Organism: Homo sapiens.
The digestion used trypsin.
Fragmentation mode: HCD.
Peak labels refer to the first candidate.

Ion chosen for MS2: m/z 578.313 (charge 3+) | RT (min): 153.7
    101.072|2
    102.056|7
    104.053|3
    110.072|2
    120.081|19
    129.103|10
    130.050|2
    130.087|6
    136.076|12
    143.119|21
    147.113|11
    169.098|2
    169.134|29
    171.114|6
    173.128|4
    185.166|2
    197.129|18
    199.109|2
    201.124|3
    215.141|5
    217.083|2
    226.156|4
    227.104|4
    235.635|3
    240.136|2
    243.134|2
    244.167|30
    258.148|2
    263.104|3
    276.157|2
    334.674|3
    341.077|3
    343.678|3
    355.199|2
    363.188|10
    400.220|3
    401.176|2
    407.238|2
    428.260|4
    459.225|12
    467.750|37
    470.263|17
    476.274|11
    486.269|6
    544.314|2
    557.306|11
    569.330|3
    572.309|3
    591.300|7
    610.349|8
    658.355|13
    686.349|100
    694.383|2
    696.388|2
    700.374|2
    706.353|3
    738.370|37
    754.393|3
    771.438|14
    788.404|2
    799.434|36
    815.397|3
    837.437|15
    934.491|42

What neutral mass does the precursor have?
1731.917 Da, calculated as (m/z − 1.00728) × 3.

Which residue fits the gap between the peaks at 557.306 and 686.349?
That is a gap of 129.043, so it matches glutamate (E) (residue mass 129.043).

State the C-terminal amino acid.
Lysine, symbol K.

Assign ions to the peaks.
y1 +K at 147.113, y2 +E at 276.157, y3 +S at 363.188, y4 +I at 476.274, y5 +D at 591.300, y6 +F at 738.370, y7 +V at 837.437, y8 +P at 934.491, y8(2+) at 467.750, b4 at 428.260, b5 +E at 557.306, b6 +E at 686.349, b6(2+) at 343.678, b7 +I at 799.434, b7(2+) at 400.220, y1-H2O at 129.103, y1-NH3 at 130.087, y2-H2O at 258.148, b6-H2O(2+) at 334.674, a6 at 658.355, a7 at 771.438, p-H2O(3+) at 572.309, int. GL-CO at 143.119, int. PV-CO at 169.134, int. GL at 171.114, int. IS-CO at 173.128, int. PV at 197.129, int. IS at 201.124, int. LE-CO at 215.141, int. SE at 217.083, int. LE at 243.134, int. FD at 263.104, int. PVFD at 459.225, imm. E at 102.056, imm. F at 120.081

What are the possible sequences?
TRGLEEIPVFDISEK
Assignment confidence: firm, 99%

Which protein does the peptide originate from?
Telomere-associated protein RIF1 (RIF1, Q5UIP0), residues 2368 to 2382.

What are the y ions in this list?
y1, y2, y3, y4, y5, y6, y7 and y8.

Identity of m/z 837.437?
It is y7 at m/z 837.437: the last 7 residues (VFDISEK), charge 1+.